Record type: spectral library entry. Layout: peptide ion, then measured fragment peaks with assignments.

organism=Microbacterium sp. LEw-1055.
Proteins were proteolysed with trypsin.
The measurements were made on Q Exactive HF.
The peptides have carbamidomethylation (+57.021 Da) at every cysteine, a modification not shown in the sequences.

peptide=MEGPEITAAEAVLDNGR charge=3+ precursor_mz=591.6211
944.473; 7 <y9>
873.436; 21 <y8>
829.375; 9 <b8>
744.400; 41 <y7>
740.333; 7 <b7-H2O>
673.360; 45 <y6>
574.293; 96 <y5>
461.210; 78 <y4>
397.209; 8 <int. GPEI>
395.158; 8
346.183; 100 <y3>
340.187; 7 <int. PEI>
329.156; 20 <y3-NH3>
302.478; 8
284.122; 22 <int. EGP>
272.124; 11 <int. AAE>
266.113; 7 <int. EGP-H2O>
261.089; 19 <b2>
260.566; 6
233.096; 18 <a2>
227.102; 27 <int. PE>
215.114; 7 <y2-NH3>
201.120; 6
201.087; 39 <int. AE>
188.074; 7
185.166; 7
175.119; 27 <y1>
173.092; 8 <int. TA>
171.112; 7 <int. AV>
158.093; 8 <y1-NH3>
155.081; 23 <int. GP>
143.118; 7 <int. AV-CO>
127.086; 7 <int. GP-CO>
How sure: near certain, 99%